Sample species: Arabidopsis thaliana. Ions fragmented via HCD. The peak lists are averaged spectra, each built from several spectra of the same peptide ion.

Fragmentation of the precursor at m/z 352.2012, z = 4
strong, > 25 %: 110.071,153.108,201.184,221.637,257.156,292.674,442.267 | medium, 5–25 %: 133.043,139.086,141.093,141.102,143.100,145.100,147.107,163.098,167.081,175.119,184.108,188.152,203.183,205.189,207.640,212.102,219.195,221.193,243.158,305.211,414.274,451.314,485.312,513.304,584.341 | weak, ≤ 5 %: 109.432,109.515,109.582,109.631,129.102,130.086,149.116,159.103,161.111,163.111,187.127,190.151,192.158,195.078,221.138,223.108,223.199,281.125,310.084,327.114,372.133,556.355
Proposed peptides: {"(itraq8)-HAAPNC(cam)K(itraq8)": 0.95}
Modifications: an iTRAQ 8-plex tag on the N-terminus, carbamidomethylation on C6 and an iTRAQ 8-plex tag on K7
Molecular formula: C46[13C]14H100N18[15N]2O16S
Calculated mass: 1404.7757 Da
Matched intensity: 58%
Residues whose order the peaks leave open: P4-C6
Fragment annotation: 110.07 -> H immonium, 133.04 -> C(cam) immonium, 184.11 -> int. PN-CO, 212.10 -> int. PN, 221.64 -> b1(2+), 257.16 -> b2(2+), 292.67 -> b3(2+), 305.21 -> whole tag, 372.13 -> int. PNC(cam), 414.27 -> a1, 442.27 -> b1, 451.31 -> y1, 485.31 -> a2, 513.30 -> b2, 584.34 -> b3